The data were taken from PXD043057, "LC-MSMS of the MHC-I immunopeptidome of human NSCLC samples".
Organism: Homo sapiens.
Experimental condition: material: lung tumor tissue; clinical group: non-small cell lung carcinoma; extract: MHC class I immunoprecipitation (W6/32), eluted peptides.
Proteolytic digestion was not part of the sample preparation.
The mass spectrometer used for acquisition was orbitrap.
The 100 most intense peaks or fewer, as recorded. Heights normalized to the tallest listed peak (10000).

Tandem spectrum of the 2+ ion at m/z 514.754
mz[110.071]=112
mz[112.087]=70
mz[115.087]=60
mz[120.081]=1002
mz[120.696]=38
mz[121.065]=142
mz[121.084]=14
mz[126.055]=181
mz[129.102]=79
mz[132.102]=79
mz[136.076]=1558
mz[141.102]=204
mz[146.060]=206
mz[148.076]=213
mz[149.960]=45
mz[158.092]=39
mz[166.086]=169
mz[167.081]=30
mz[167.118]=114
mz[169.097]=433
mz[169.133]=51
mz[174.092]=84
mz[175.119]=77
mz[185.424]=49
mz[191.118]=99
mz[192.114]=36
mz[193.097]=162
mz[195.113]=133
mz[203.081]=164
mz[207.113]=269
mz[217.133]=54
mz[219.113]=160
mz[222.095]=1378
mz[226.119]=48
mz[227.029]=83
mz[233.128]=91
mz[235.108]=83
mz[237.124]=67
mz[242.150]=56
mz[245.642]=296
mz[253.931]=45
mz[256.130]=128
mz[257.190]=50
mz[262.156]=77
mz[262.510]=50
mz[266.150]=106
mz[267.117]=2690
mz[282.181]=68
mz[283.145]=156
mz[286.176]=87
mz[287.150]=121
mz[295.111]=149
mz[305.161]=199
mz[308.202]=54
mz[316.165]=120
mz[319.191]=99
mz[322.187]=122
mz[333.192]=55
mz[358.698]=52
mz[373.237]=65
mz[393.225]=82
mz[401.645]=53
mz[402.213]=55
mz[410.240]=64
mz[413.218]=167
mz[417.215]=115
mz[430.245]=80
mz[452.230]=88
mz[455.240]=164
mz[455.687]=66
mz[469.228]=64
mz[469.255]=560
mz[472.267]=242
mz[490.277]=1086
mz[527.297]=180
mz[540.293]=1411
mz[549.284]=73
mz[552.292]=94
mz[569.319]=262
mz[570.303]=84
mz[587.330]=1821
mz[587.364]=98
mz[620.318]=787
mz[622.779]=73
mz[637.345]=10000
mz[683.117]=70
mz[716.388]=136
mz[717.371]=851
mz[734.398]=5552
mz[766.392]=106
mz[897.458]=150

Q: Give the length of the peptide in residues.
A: Number of residues: 8.

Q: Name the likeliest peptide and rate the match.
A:
- MYPPAFRF | 99%

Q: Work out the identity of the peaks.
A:
imm(R-NH3)	112.087
imm(F)	120.081
imm(F) isotope	121.084
imm(Y)	136.076
internal-PA-CO	141.102
y_1-H2O	148.076
y_1	166.086
internal-PP-CO	167.118
internal-PA	169.097
internal-AF-CO	191.118
internal-PP	195.113
internal-AF	219.113
internal-PPA	266.150
a_2	267.117
b_2	295.111
y_2-NH3	305.161
internal-PAF	316.165
y_2	322.187
internal-PPAF	413.218
y_3-NH3	452.230
y_3	469.255
internal-PAFR	472.267
y_4	540.293
internal-PPAFR	569.319
y_5-NH3	620.318
y_5	637.345
y_6-NH3	717.371
y_6	734.398
y_7	897.458

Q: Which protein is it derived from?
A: Thromboxane-A synthase (TBXAS1, P24557), residues 403 to 410.

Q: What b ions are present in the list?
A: b2.

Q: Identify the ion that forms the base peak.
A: For m/z 637.345, the assignment is y_5: the last 5 residues (PAFRF), charge 1+.